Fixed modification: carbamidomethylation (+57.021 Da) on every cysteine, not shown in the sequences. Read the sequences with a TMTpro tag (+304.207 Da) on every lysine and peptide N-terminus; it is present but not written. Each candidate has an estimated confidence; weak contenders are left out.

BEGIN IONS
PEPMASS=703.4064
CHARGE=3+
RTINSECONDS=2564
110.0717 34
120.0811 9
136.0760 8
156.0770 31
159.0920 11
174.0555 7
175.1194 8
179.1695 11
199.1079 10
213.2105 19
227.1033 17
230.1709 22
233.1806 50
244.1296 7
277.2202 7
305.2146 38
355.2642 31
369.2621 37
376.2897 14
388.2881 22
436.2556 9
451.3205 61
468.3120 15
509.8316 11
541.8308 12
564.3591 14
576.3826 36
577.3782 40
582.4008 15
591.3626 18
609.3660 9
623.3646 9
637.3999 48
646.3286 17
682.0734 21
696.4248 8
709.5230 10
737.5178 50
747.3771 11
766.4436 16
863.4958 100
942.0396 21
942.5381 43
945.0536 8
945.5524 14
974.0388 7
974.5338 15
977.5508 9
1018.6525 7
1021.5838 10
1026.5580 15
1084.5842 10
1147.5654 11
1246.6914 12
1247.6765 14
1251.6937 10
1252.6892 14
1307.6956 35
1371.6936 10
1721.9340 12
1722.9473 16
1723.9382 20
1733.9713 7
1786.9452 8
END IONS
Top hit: KPTM[Oxidation]YPEWK (confidence 0.99)
PTMs: oxidation on M4
Chemical formula: C80[13C]21H157N15[15N]6O24S
Share of listed intensity explained: 40%
Bonds covered: 7 of 8
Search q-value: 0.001
Protein: Protein kinase C delta type (PRKCD, Q05655)
Residues whose order the peaks leave open: P2-T3
Fragment matches:
mz,ion
136.08,imm Y
159.09,imm W
305.21,intact tag
369.26,b1(2+)
451.32,y1
468.31,b3(2+)
541.83,b4(2+)
623.36,b5(2+)
637.40,y2
682.07,precursor-CH4SO(3+)
709.52,a1
737.52,b1
766.44,y3
863.50,y4
1018.65,b4-CH4SO
1026.56,y5
1307.70,y8-CH4SO
1371.69,y8

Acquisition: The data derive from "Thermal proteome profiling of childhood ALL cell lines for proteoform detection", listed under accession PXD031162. Material from Homo sapiens was analysed. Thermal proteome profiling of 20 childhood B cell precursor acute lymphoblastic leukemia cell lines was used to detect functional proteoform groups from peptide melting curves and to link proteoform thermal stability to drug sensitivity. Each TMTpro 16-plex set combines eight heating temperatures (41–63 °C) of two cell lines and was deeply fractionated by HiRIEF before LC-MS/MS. Cleaved with trypsin. These are HCD spectra acquired on Q Exactive HF.